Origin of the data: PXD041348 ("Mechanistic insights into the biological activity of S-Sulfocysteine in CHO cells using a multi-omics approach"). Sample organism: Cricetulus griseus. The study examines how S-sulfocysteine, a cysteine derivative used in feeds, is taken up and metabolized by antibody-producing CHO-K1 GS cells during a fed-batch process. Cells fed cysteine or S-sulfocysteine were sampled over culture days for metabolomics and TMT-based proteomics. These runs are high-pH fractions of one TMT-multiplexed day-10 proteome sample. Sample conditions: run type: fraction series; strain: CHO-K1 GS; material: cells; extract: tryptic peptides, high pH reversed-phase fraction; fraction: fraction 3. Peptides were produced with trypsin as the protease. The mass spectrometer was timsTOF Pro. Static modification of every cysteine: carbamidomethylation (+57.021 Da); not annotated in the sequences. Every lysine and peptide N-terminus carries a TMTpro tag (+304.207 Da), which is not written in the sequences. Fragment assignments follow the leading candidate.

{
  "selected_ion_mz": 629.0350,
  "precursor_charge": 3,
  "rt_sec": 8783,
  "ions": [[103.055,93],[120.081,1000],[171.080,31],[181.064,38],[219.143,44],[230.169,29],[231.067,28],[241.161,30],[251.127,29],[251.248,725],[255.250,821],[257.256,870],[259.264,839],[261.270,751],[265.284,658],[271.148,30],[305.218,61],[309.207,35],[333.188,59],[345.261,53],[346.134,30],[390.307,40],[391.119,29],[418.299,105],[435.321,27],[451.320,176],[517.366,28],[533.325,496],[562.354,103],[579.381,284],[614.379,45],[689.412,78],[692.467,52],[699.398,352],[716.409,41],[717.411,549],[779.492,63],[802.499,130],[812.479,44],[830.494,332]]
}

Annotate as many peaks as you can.
m/z 451.320: y1 +K
m/z 579.381: y2 +Q
m/z 692.467: y3 +L
m/z 779.492: y4 +S
m/z 418.299: b1 +L
m/z 533.325: b2 +D
m/z 717.411: b4 +PS
m/z 830.494: b5 +I
m/z 562.354: y2-17
m/z 699.398: b4-18
m/z 812.479: b5-18
m/z 390.307: a1
m/z 689.412: a4
m/z 802.499: a5
m/z 120.081: F immonium

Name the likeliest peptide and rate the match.
#1 LDPSIFESLQK, 0.99

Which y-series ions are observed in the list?
y1, y2, y3 and y4.

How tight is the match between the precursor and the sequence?
The computed m/z is 629.0357; the error is therefore -1.2 ppm.

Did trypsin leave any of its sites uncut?
There are none.